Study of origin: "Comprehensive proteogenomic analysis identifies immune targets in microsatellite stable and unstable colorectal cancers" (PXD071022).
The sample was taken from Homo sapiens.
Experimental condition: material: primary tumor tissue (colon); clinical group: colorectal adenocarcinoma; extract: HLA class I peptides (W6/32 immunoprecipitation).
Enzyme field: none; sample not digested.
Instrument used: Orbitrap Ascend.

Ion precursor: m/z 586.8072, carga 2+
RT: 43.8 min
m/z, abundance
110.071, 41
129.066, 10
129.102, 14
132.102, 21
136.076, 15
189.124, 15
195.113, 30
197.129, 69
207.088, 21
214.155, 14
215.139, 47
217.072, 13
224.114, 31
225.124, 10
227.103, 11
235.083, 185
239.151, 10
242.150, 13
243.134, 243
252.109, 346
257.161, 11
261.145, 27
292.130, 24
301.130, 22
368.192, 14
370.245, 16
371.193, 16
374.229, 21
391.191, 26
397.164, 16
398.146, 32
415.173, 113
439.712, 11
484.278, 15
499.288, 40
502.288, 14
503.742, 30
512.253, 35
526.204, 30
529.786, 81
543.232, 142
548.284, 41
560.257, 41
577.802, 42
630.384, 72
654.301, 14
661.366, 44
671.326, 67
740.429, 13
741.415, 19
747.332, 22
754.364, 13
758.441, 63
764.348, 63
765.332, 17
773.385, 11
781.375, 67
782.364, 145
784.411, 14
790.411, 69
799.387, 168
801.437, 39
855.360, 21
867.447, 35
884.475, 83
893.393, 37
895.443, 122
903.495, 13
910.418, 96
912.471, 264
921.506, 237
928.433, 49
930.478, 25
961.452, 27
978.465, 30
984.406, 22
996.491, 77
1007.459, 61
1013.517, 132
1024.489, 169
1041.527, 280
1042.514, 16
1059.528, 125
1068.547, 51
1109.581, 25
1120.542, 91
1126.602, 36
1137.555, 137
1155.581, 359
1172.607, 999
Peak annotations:
132.102: y1 +I
261.145: y2 +E
374.229: y3 +L
502.288: y4 +Q
630.384: y5 +K
758.441: y6 +Q
921.506: y7 +Y
529.786: y8^2 +H
252.109: b2 +NH
415.173: b3 +Y
543.232: b4 +Q
671.326: b5 +K
799.387: b6 +Q
912.471: b7 +L
243.134: y2-18
484.278: y4-18
740.429: y6-18
741.415: y6-17
903.495: y7-18
235.083: b2-17
397.164: b3-18
398.146: b3-17
526.204: b4-17
654.301: b5-17
781.375: b6-18
782.364: b6-17
391.191: b6-18^2
895.443: b7-17
1024.489: b8-17
512.253: b8-18^2
224.114: a2
884.475: a7
577.802: p-18^2
1172.607: p
214.155: internal QL-28
242.150: internal QL
257.161: internal QK
292.130: internal YQ
301.130: internal HY
370.245: internal KQL
371.193: internal QLE
499.288: internal KQLE
548.284: internal YQKQ
110.071: imm(H)
136.076: imm(Y)
Likeliest peptide: NHYQKQLEI (0.99)
PTMs: none | Precursor mass error: +1.1 ppm | Backbone bonds with an ion: 8 of 8 | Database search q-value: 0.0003 | Source protein: Alpha-2-macroglobulin receptor-associated protein (LRPAP1, P30533) | Organism: Homo sapiens